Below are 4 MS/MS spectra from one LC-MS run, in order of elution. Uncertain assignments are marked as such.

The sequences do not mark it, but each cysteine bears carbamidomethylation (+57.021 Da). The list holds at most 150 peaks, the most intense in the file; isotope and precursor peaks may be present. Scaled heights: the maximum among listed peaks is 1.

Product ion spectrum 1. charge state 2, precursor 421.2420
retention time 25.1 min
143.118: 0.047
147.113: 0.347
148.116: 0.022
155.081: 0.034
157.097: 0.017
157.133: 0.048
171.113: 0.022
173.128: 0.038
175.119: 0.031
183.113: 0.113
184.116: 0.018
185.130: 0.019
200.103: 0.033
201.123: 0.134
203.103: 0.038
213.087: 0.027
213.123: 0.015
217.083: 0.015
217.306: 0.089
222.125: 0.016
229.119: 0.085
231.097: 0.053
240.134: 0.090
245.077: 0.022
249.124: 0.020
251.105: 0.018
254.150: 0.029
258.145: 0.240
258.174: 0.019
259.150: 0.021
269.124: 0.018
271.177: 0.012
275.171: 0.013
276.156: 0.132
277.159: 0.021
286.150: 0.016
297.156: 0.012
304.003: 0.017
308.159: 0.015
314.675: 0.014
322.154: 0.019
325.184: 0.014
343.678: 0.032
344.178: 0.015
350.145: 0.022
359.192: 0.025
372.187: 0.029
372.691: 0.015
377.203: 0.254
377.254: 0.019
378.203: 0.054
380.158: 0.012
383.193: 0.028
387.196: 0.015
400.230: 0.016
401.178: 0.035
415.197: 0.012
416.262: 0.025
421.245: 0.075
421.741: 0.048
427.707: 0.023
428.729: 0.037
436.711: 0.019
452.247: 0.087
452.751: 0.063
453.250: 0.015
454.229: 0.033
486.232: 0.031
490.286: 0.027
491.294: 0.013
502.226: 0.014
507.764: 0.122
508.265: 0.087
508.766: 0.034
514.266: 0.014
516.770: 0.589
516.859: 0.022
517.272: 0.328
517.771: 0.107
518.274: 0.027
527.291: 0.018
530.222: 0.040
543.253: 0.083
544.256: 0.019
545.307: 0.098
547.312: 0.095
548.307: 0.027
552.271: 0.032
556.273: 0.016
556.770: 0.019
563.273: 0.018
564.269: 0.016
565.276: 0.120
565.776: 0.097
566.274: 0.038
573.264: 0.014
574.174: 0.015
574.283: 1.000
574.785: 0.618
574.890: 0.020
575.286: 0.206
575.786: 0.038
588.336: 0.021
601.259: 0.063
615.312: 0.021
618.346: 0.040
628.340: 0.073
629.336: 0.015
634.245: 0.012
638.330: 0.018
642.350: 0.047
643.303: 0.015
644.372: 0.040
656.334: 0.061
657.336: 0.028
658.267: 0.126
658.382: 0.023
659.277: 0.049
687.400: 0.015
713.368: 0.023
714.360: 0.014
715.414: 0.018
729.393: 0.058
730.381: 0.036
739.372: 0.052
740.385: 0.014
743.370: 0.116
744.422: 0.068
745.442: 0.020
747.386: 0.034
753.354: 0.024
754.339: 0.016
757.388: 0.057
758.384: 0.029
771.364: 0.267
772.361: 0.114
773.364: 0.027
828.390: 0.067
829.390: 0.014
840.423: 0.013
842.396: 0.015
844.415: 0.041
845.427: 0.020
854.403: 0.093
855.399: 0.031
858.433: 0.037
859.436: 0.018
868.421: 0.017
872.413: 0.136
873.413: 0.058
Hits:
1) PGVEAIQK - 80%
2) other - 20%
Measured neutral mass: 840.469 Da
Peak assignments: 147.113 is y1; 258.145 is y2-NH3; 421.245 is precursor++; 744.422 is y7; 155.081 is b2; 454.229 is b5; 254.150 is b3; 383.193 is b4; 148.116 is y1 isotope; 259.150 is y2-NH3 isotope; 588.336 is y5; 687.400 is y6; 275.171 is y2

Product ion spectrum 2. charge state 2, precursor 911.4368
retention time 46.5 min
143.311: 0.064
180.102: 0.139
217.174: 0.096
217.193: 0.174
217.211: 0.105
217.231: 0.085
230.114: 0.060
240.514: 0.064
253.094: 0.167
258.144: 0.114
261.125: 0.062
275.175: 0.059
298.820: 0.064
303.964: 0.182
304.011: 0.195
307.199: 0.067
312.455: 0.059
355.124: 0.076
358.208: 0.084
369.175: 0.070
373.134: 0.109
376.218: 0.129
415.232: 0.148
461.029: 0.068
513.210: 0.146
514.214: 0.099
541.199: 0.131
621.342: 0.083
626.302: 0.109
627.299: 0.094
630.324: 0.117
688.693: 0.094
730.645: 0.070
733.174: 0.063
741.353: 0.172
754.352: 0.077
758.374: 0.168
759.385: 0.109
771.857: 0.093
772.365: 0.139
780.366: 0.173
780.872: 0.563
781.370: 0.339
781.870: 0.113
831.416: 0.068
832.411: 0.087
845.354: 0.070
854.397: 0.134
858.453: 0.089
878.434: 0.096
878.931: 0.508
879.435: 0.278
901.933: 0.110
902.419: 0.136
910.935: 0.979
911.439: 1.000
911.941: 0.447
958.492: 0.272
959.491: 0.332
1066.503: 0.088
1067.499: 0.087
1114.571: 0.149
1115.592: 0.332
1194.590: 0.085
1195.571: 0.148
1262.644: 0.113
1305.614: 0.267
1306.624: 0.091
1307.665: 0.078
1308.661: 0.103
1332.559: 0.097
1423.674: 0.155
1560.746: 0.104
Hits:
1) IM(+15.99)HDIQTSEEMLTQK isolated at M+2 - 99%
Modified residues: oxidation on M2 | Explained intensity: 28% | Bonds covered: 7 of 14 | Measured neutral mass: 1820.859 Da (M+2 peak) | Residues the ladder does not order: I1-M2, H3-D4, T7-S8, E9-L12, Q14-K15
Peak assignments: 780.872 is y13++ isotope; 781.370 is y13++ 2nd isotope; 879.435 is y7 isotope; 780.366 is y13++; 513.210 is b4; 772.365 is y13-NH3++ isotope; 376.218 is y3; 258.144 is y2-NH3; 781.870 is y13++ 3rd isotope; 901.933 is precursor-NH3++; 626.302 is b5; 1308.661 is y11 isotope; 514.214 is b4 isotope; 878.434 is y7; 627.299 is b5 isotope; 771.857 is y13-NH3++; 1066.503 is y9; 1067.499 is y9 isotope; 1194.590 is y10; 358.208 is y3-H2O; 1307.665 is y11; 754.352 is b6; 261.125 is b2; 275.175 is y2

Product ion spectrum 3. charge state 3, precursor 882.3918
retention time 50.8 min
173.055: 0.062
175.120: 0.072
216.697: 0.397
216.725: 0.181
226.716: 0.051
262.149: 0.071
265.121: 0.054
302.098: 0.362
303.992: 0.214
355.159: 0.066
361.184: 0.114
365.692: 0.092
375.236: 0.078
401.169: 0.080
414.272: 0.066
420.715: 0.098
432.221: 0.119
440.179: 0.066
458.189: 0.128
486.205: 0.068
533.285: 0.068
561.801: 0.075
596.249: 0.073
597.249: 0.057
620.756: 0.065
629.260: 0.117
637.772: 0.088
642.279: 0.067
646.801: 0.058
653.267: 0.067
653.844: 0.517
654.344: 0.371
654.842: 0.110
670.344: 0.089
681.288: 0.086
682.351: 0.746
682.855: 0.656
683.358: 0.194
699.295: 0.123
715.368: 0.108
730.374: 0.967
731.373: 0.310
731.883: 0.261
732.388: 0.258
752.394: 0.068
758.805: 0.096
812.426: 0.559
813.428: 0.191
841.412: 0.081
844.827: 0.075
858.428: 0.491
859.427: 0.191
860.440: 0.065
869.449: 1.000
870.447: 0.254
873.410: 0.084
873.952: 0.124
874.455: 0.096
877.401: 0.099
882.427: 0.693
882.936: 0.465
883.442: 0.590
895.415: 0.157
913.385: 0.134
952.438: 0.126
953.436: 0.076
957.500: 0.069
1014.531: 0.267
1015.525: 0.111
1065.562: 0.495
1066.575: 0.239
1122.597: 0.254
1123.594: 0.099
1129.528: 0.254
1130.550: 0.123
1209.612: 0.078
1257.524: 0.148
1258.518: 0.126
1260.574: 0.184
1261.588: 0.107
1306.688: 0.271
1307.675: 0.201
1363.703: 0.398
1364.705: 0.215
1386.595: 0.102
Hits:
1) DSQHQGPYTDGAQMN(+0.98)GVQPEEISR - 95%
Modified residues: deamidation on N15 | Explained intensity: 25% | Bonds covered: 13 of 23 | Measured neutral mass: 2644.154 Da | Residues the ladder does not order: D1-Q5, P7-Y8, T9-A12, P19-E21
Peak assignments: 730.374 is y6; 858.428 is y7; 731.373 is y6 isotope; 1014.531 is y9; 1129.528 is y10; 859.427 is y7 isotope; 1260.574 is y11; 1257.524 is b12; 913.385 is b8; 1258.518 is b12 isotope; 629.260 is b12++; 1261.588 is y11 isotope; 420.715 is y7-H2O++; 758.805 is b14++; 365.692 is y6++; 841.412 is y7-NH3; 375.236 is y3; 844.827 is b16++; 596.249 is b5; 175.120 is y1; 262.149 is y2; 957.500 is y8; 653.267 is b6; 355.159 is QPE internal; 620.756 is b12-NH3++; 597.249 is b5 isotope

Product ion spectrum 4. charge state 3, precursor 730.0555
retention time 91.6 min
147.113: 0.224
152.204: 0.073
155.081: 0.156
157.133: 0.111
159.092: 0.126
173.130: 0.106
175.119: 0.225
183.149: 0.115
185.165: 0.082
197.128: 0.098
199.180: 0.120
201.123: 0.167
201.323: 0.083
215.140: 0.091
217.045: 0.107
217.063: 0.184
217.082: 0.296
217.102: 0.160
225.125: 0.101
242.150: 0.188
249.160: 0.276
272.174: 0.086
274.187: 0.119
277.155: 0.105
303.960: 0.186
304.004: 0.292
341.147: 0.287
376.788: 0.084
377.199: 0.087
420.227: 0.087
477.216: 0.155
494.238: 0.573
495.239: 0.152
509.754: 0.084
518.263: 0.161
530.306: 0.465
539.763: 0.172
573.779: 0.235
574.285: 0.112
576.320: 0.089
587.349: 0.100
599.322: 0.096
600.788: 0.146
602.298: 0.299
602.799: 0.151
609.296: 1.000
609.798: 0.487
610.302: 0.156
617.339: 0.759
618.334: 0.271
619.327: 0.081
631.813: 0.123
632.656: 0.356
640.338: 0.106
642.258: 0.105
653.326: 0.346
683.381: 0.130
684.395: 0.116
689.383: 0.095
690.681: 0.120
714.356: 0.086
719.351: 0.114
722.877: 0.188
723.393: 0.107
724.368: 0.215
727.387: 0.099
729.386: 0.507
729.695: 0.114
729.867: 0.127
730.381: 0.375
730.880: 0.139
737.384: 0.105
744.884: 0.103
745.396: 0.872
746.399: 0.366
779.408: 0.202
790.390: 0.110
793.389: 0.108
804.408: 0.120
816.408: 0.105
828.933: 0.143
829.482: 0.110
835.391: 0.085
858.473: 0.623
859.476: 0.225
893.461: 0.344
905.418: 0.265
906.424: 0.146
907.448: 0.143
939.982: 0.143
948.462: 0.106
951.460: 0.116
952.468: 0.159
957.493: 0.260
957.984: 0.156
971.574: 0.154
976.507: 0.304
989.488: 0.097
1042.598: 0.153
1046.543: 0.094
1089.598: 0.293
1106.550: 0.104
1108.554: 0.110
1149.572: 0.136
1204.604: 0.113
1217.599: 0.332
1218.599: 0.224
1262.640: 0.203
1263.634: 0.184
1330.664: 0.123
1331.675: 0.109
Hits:
1) PNGPQPQADLQALLQSGAQVR - 99%
Modified residues: none | Explained intensity: 33% | Bonds covered: 12 of 20 | Measured neutral mass: 2187.145 Da | Residues the ladder does not order: P1-Q5, P6-Q7, L10-Q11, G17-Q19
Peak assignments: 745.396 is y7; 617.339 is y6; 858.473 is y8; 494.238 is b5; 530.306 is y5; 746.399 is y7 isotope; 653.326 is PQADLQ internal; 1217.599 is b12; 905.418 is b9; 859.476 is y8 isotope; 175.119 is y1; 1218.599 is b12 isotope; 724.368 is precursor-NH3+++; 477.216 is b5-NH3; 971.574 is y9; 1042.598 is y10; 495.239 is b5 isotope; 906.424 is b9 isotope; 1330.664 is b13; 274.187 is y2; 719.351 is b7; 790.390 is b8; 1331.675 is b13 isotope; 727.387 is y7-H2O; 599.322 is y6-H2O

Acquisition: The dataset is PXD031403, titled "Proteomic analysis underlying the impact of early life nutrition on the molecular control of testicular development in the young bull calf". Organism of origin: Bos taurus. Sample conditions: material: testes parenchyma. The sample was digested using trypsin. Data were collected with HCD fragmentation on Q Exactive.